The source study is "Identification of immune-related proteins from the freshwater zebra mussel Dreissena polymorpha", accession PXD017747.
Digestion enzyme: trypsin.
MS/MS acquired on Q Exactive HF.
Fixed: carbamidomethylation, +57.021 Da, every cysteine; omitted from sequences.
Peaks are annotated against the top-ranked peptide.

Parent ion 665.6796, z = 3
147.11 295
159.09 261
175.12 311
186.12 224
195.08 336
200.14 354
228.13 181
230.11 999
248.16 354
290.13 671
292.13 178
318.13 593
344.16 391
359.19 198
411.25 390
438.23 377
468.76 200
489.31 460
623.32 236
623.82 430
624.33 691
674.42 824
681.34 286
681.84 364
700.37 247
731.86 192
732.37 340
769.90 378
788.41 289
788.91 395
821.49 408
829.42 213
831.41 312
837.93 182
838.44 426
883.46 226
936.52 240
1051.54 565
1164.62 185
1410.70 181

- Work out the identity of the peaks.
  147.11 = y(1) +K | 248.16 = y(2) +T | 489.31 = y(4) +LQ | 674.42 = y(6) +GK | 821.49 = y(7) +F | 411.25 = y(7)^2 | 936.52 = y(8) +D | 468.76 = y(8)^2 | 1051.54 = y(9) +D | 1164.62 = y(10) +L | 1410.70 = y(12) +DM | 769.90 = y(13)^2 +K | 883.46 = y(15)^2 +NI | 230.11 = b(2) +TQ | 344.16 = b(3) +N | 700.37 = b(6) +IKD | 831.41 = b(7) +M | 359.19 = y(3)-17 | 186.12 = GK internal | 200.14 = NI-28 internal | 228.13 = NI internal

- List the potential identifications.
  TQNIKDMLDDFGKLQTK
Confidence: very high

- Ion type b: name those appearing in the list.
  b2, b3, b6 and b7.

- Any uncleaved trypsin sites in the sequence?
  The missed-cleavage count is 2, with no cut after K5 and K13.